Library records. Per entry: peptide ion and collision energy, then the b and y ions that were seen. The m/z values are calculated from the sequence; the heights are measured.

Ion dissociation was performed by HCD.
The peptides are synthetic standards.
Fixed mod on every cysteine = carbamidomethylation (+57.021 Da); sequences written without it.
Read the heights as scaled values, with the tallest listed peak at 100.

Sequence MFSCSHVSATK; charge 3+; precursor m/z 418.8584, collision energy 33
147.113	90	y_1
248.160	55	y_2
279.116	12	b_2
319.198	20	y_3
321.682	17	y_6^2
365.198	22	y_7^2
366.148	3	b_3
406.230	96	y_4
445.213	52	y_8^2
488.729	100	y_9^2
505.298	60	y_5
562.264	25	y_10^2
642.357	41	y_6
729.389	74	y_7
889.420	30	y_8
976.452	25	y_9

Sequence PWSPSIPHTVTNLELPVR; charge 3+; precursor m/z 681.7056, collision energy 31
175.119	14	y_1
284.139	100	b_2
371.171	42	b_3
371.240	24	y_3
451.730	10	b_8^2
484.324	31	y_4
502.253	6	b_9^2
555.256	2	b_5
602.311	2	b_11^2
613.367	16	y_5
639.862	14	y_11^2
659.333	1	b_12^2
668.340	10	b_6
688.388	81	y_12^2
726.451	12	y_6
744.930	6	y_13^2
765.393	5	b_7
788.446	2	y_14^2
836.973	32	y_15^2
840.494	18	y_7
880.489	48	y_16^2
902.452	5	b_8
941.541	61	y_8
973.528	11	y_17^2
1040.610	31	y_9
1141.658	44	y_10
1278.716	11	y_11
1375.769	53	y_12

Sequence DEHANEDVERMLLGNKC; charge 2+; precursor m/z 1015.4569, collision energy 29
307.143	50	y_2
382.136	100	b_3
453.173	50	b_4
478.208	75	y_4
567.216	25	b_5
591.292	25	y_5
696.258	25	b_6
811.285	25	b_7
835.416	50	y_7
862.389	25	b_15^2
893.422	100	y_15^2
926.436	100	b_16^2
957.943	50	y_16^2
1552.706	50	b_13
1577.741	25	y_13

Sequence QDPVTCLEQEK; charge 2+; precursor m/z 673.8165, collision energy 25
147.113	7	y_1
244.093	42	b_2
276.155	5	y_2
341.146	3	b_3
404.214	7	y_3
440.214	4	b_4
454.213	3	y_7^2
533.257	12	y_4
541.262	3	b_5
552.274	100	y_9^2
609.787	4	y_10^2
646.341	12	y_5
806.371	27	y_6
814.376	1	b_7
907.419	58	y_7
943.419	1	b_8
1006.487	7	y_8
1103.540	65	y_9
1218.567	3	y_10

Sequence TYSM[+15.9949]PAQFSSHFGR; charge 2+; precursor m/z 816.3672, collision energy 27
175.119	1	y_1
232.140	7	y_2
265.118	11	b_2
352.150	13	b_3
379.209	6	y_3
499.186	10	b_4
516.268	5	y_4
518.752	1	y_9^2
567.278	39	y_10^2
603.300	7	y_5
640.796	14	y_11^2
667.276	2	b_6
684.312	31	y_12^2
690.332	14	y_6
765.843	6	y_13^2
795.334	2	b_7
837.400	21	y_7
965.459	17	y_8
1036.496	7	y_9
1133.549	100	y_10
1253.526	2	b_11
1280.584	3	y_11
1367.616	8	y_12
1400.594	2	b_12